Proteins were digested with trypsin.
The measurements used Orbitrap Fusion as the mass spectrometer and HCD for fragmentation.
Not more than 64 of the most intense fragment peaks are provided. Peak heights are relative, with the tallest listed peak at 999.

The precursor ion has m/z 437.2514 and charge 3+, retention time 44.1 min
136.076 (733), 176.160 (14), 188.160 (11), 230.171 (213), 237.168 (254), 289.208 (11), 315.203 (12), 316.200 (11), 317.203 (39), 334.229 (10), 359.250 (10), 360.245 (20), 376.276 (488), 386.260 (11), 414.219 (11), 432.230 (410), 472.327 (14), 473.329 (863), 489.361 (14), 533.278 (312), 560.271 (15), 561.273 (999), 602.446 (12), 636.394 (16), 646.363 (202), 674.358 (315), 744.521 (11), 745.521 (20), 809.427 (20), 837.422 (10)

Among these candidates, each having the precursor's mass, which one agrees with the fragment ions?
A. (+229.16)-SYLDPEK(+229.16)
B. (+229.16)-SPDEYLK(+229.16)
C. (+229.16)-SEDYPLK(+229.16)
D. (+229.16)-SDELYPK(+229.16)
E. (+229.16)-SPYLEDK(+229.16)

Which one? D, (+229.16)-SDELYPK(+229.16). Looking at matched b and y ions, we get 2 for A, 3 for B, 4 for C, 9 for D and 2 for E.

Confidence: confident, 99%
Explained peaks: 136.076 imm Y, 230.171 intact tag, 237.168 y2^2+, 289.208 a1, 317.203 b1, 359.250 y1-17, 376.276 y1, 414.219 b2-18, 432.230 b2, 473.329 y2, 533.278 a3, 561.273 b3, 636.394 y3, 646.363 a4, 674.358 b4, 809.427 a5, 837.422 b5